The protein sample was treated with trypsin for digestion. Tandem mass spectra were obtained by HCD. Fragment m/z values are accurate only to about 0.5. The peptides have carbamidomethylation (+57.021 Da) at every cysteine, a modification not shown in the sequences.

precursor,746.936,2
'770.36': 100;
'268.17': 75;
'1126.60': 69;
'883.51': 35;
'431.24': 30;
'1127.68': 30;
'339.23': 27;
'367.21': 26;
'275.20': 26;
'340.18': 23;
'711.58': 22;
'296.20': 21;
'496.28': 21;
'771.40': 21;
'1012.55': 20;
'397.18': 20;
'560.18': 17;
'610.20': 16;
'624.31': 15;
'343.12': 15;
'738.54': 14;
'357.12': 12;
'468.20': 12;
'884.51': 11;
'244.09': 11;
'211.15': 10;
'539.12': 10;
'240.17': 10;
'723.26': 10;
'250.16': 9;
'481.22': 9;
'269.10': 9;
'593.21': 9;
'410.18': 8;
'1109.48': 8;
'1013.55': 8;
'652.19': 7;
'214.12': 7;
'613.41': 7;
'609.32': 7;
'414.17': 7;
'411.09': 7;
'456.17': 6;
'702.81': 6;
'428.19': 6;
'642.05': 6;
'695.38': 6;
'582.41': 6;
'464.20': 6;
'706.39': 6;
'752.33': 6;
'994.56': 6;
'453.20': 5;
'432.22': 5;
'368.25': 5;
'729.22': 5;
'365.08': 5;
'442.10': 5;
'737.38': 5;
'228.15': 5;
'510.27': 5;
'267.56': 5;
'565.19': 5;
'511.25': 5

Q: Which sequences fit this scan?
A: APVVNELPIEGVKK (90%)

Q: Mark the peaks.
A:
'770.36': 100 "y7";
'268.17': 75 "b3";
'1126.60': 69 "y10";
'883.51': 35 "y8";
'431.24': 30 "y4";
'1127.68': 30 "y10+i";
'339.23': 27 "a4";
'367.21': 26 "b4";
'275.20': 26 "y2";
'340.18': 23 "?";
'711.58': 22 "y13²⁺";
'296.20': 21 "?";
'496.28': 21 "?";
'771.40': 21 "y7+i";
'1012.55': 20 "y9";
'397.18': 20 "?";
'560.18': 17 "y5";
'610.20': 16 "b6";
'624.31': 15 "?";
'343.12': 15 "?";
'738.54': 14 "?";
'357.12': 12 "y3-NH3";
'468.20': 12 "?";
'884.51': 11 "y8+i";
'244.09': 11 "?";
'211.15': 10 "?";
'539.12': 10 "?";
'240.17': 10 "a3";
'723.26': 10 "b7";
'250.16': 9 "b3-H2O";
'481.22': 9 "b5";
'269.10': 9 "?";
'593.21': 9 "b6-NH3";
'410.18': 8 "?";
'1109.48': 8 "y10-NH3";
'1013.55': 8 "y9+i";
'652.19': 7 "?";
'214.12': 7 "?";
'613.41': 7 "y11²⁺";
'609.32': 7 "?";
'414.17': 7 "y4-NH3";
'411.09': 7 "?";
'456.17': 6 "?";
'702.81': 6 "?";
'428.19': 6 "?";
'642.05': 6 "?";
'695.38': 6 "a7";
'582.41': 6 "a6";
'464.20': 6 "b5-NH3";
'706.39': 6 "b7-NH3";
'752.33': 6 "y7-H2O";
'994.56': 6 "y9-H2O";
'453.20': 5 "a5";
'432.22': 5 "y4+i";
'368.25': 5 "b4+i";
'729.22': 5 "?";
'365.08': 5 "?";
'442.10': 5 "?";
'737.38': 5 "?";
'228.15': 5 "?";
'510.27': 5 "?";
'267.56': 5 "?";
'565.19': 5 "?";
'511.25': 5 "?"

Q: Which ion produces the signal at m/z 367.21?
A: m/z 367.21 represents b4, namely the first 4 residues (APVV), charge 1+.